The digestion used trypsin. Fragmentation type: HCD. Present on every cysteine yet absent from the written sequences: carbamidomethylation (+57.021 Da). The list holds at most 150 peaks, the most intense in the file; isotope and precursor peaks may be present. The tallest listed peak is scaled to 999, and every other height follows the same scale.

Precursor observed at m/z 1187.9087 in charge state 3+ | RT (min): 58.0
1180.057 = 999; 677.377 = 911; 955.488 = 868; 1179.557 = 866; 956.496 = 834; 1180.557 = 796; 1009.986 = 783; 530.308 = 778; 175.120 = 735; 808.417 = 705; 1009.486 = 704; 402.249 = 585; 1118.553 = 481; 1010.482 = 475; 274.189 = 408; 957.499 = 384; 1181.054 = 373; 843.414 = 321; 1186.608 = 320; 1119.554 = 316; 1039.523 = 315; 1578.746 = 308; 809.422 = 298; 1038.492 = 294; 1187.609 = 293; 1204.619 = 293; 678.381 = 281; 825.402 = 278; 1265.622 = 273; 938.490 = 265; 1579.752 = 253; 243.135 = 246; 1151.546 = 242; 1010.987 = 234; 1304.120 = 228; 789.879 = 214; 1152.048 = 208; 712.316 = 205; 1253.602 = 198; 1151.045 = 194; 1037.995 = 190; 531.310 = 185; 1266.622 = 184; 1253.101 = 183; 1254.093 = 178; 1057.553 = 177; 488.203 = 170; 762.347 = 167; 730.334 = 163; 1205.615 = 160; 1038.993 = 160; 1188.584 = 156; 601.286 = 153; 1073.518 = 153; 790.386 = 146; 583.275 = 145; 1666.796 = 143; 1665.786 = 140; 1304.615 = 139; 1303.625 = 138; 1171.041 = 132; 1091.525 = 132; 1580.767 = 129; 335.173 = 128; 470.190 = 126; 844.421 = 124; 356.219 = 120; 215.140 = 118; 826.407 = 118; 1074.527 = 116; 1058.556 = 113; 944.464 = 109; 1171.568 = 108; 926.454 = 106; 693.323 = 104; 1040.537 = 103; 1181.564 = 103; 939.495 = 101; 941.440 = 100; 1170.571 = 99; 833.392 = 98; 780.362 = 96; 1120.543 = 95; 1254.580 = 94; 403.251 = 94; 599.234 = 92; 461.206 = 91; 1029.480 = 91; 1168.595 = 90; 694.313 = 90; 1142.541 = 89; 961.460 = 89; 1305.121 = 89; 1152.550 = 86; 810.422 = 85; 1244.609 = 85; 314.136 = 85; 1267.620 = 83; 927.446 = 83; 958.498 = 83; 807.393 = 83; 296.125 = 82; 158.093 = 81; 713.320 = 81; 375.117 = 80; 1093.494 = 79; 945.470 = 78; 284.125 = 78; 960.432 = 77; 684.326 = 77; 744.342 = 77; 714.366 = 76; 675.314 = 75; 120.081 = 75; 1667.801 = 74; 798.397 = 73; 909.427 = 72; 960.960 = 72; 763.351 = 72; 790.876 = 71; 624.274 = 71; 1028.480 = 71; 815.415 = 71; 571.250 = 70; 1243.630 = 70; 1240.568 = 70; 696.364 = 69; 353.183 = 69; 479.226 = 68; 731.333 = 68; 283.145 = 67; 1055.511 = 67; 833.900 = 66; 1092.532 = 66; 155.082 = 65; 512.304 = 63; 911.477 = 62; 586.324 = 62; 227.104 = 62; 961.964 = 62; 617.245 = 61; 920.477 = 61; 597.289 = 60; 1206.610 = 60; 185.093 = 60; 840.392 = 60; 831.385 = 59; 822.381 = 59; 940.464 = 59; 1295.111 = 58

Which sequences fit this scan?
LELSDGDLLTFGPEGPPGTSPSEFYFMFQQVR
Reliability: 99%
Also possible: n/a

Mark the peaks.
y1 175.120; y2 274.189; y3 402.249; y4 530.308; y5 677.377; y6 808.417; y7 955.488; y8 1118.553; y9 1265.622; y12 1578.746; y12²⁺ 789.879; y13 1665.786; y13²⁺ 833.392; y16²⁺ 960.960; y17²⁺ 1009.486; y18²⁺ 1037.995; y20²⁺ 1151.045; y21²⁺ 1179.557; y22²⁺ 1253.101; y23²⁺ 1303.625; b2 243.135; b3 356.219; b7 730.334; b8 843.414; b10 1057.553; b11 1204.619; y1-NH3 158.093; y18-NH3²⁺ 1029.480; y20-NH3²⁺ 1142.541; y21-NH3²⁺ 1171.041; y23-NH3²⁺ 1295.111; b6-H2O 597.289; b7-H2O 712.316; b8-H2O 825.402; b9-H2O 938.490; b12-H2O 1243.630; a2 215.140; a8 815.415; GP internal 155.082; SP internal 185.093; PE internal 227.104; GPE internal 284.125; PSE-H2O internal 296.125; PSE internal 314.136; PPGT internal 353.183; SDGD internal 375.117; PSEF internal 461.206; PSEFY internal 624.274; imm(F) 120.081; y3 13C 403.251; y4 13C 531.310; y5 13C 678.381; b7-H2O 13C 713.320; b7 13C 731.333; y12²⁺ 13C 790.386; y6 13C 809.422; y6 13C2 810.422; b8-H2O 13C 826.407; y13²⁺ 13C 833.900; b8 13C 844.421; b9-H2O 13C 939.495; y7 13C 956.496; y7 13C2 957.499; y7 13C3 958.498; y16²⁺ 13C 961.460; y16²⁺ 13C2 961.964; y17²⁺ 13C 1009.986; y17²⁺ 13C2 1010.482; y17²⁺ 13C3 1010.987; y18²⁺ 13C 1038.492; y18²⁺ 13C2 1038.993; b10 13C 1058.556; y8 13C 1119.554; y20²⁺ 13C 1151.546; y20²⁺ 13C2 1152.048; y20²⁺ 13C3 1152.550; y21²⁺ 13C 1180.057; y21²⁺ 13C2 1180.557; y21²⁺ 13C3 1181.054; b11 13C 1205.615; b11 13C2 1206.610; y22²⁺ 13C 1253.602; y22²⁺ 13C2 1254.093; y9 13C 1266.622; y9 13C2 1267.620; y23²⁺ 13C 1304.120; y23²⁺ 13C2 1304.615; y23²⁺ 13C3 1305.121; y12 13C 1579.752; y12 13C2 1580.767; y13 13C 1666.796; y13 13C2 1667.801

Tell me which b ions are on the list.
b2, b3, b7, b8, b10 and b11.

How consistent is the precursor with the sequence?
Theory gives m/z 1187.9009; the error is then +6.5 ppm.

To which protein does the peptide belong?
Transcription factor 19 (TCF19, Q9Y242), residues 94 to 125.